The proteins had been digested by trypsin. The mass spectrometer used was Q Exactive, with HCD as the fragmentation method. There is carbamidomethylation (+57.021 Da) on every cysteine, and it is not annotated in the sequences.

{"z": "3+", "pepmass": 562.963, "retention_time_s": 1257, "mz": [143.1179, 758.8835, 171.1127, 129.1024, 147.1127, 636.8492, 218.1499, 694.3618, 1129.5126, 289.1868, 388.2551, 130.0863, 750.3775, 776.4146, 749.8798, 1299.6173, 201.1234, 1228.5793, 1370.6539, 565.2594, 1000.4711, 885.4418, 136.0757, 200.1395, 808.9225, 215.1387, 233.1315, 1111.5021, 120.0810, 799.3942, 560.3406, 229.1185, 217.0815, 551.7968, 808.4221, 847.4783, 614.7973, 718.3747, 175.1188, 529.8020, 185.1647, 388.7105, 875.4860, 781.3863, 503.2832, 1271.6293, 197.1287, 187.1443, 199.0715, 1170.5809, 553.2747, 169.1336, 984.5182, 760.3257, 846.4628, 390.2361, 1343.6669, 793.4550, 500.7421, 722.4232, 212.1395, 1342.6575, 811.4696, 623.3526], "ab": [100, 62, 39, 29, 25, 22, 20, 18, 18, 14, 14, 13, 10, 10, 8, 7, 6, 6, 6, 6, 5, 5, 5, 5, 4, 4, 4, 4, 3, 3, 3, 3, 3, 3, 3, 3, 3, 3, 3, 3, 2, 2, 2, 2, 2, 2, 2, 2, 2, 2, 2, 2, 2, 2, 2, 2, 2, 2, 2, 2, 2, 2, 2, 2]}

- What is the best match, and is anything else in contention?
  AVEDGLRVENTDVAAK (confidence 0.99)

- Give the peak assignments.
  143.12 a2 | 758.88 y14 2+ | 171.11 b2 | 129.10 y1-H2O | 147.11 y1 | 636.85 y12 2+ | 218.15 y2 | 694.36 y13 2+ | 289.19 y3 | 388.26 y4 | 130.09 y1-NH3 | 750.38 y14-NH3 2+ | 749.88 y14-H2O 2+ | 1299.62 b12 | 201.12 y2-NH3 | 200.14 y2-H2O | 808.92 y15 2+ isotope | 229.12 internal-VE | 217.08 internal-TD | 551.80 y10 2+ | 808.42 y15 2+ | 718.37 y7 | 503.28 y5 | 1271.63 a12 | 199.07 internal-TD-H2O